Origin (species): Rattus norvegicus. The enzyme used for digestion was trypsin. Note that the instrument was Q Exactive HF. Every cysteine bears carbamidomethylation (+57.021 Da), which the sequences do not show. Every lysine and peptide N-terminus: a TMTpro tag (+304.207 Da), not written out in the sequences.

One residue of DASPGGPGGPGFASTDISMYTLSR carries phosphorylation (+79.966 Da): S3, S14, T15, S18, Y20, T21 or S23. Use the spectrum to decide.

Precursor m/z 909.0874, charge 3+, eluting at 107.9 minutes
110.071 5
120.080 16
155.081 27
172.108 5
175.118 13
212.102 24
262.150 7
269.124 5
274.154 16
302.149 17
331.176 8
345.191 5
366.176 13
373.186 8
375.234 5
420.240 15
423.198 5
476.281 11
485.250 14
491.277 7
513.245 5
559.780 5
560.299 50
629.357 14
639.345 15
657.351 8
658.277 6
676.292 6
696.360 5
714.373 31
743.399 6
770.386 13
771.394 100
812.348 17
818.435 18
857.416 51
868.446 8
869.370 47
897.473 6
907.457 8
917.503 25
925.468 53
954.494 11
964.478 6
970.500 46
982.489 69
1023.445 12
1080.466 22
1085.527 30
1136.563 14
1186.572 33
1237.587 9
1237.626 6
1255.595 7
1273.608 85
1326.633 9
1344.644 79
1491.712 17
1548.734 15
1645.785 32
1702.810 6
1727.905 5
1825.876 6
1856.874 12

The signal assigned to b_6 at 869.370, y_11 at 1273.608 and y_12 at 1344.644 is compatible with S3 and not with S14. A modification at S3 accounts for b_6 at 869.370, y_11 at 1273.608 and y_12 at 1344.644, whereas one at T15 does not. ion(s): y_7 at 857.416, y_11 at 1273.608 and y_12 at 1344.644 | fits: S3 | does not fit: S18. Modification site S3, peptide DAS[Phospho]PGGPGGPGFASTDISMYTLSR.

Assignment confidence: secure
Peak assignments: 120.08 [imm. F], 155.08 [int PG], 175.12 [y_1], 212.10 [int PGG], 262.15 [y_2], 269.12 [int GGPG], 302.15 [int PGF], 366.18 [int PGGPG], 373.19 [int PGFA], 375.23 [y_3], 420.24 [b_1], 423.20 [int PGGPGG], 476.28 [y_4], 491.28 [b_2], 513.25 [int PGGPGF], 560.30 [b_3-H3PO4], 639.35 [y_5], 657.35 [b_4-H3PO4], 658.28 [b_3], 714.37 [b_5-H3PO4], 770.39 [y_6], 771.39 [b_6-H3PO4], 812.35 [b_5], 857.42 [y_7], 868.45 [b_7-H3PO4], 869.37 [b_6], 925.47 [b_8-H3PO4], 970.50 [y_8], 982.49 [b_9-H3PO4], 1023.45 [b_8], 1080.47 [b_9], 1085.53 [y_9], 1136.56 [b_11-H3PO4], 1186.57 [y_10], 1255.60 [y_11-H2O], 1273.61 [y_11], 1326.63 [y_12-H2O], 1344.64 [y_12], 1491.71 [y_13], 1548.73 [y_14], 1645.79 [y_15], 1702.81 [y_16], 1856.87 [y_18]